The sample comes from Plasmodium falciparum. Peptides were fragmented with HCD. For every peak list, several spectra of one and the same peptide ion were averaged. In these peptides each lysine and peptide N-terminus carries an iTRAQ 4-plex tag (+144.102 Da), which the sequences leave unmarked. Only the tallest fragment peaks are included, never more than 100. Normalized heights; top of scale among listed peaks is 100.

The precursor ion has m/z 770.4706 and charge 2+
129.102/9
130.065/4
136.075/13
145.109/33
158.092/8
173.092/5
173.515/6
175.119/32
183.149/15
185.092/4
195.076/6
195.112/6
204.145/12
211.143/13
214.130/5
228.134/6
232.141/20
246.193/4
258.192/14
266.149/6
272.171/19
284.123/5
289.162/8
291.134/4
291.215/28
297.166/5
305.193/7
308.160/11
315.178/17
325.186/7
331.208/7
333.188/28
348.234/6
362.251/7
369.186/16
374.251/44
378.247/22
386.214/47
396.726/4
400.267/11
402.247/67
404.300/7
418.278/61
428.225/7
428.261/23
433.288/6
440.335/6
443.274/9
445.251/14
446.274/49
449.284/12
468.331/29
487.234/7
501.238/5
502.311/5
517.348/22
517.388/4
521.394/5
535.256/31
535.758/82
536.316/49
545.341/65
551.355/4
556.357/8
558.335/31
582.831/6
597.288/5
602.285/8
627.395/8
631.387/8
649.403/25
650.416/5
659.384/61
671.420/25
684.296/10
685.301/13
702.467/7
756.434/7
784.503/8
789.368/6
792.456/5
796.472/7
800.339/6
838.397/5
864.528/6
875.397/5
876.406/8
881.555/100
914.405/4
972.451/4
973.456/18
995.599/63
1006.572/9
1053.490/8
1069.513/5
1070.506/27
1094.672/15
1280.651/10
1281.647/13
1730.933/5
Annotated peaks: cleaved tag 145.109 | y1-NH3 158.092 | y1 175.119 | int PI-CO 183.149 | a1 204.145 | int PI 211.143 | y2-H2O 214.130 | int IN 228.134 | b1 232.141 | a2 305.193 | b2-H2O 315.178 | int NPI 325.186 | y3 331.208 | b2 333.188 | a3 418.278 | y4-NH3 428.225 | b3-H2O 428.261 | y4 445.251 | b3 446.274 | a4 517.348 | b4 545.341 | int PIIIN 551.355 | y5 558.335 | a5 631.387 | int PIIINV 650.416 | b5 659.384 | y6 671.420 | b6 756.434 | y7 784.503 | y8-NH3 864.528 | y8 881.555 | y9 995.599 | y10 1094.672
Top candidate: STLVNPIIINVGR (confidence 99%)
Modifications: only the fixed ones
Chemical formula: C66[13C]3H122N19[15N]O19
Theoretical neutral mass: 1538.9266 Da
Explained intensity: 47%
Residues whose order the peaks leave open: V11-G12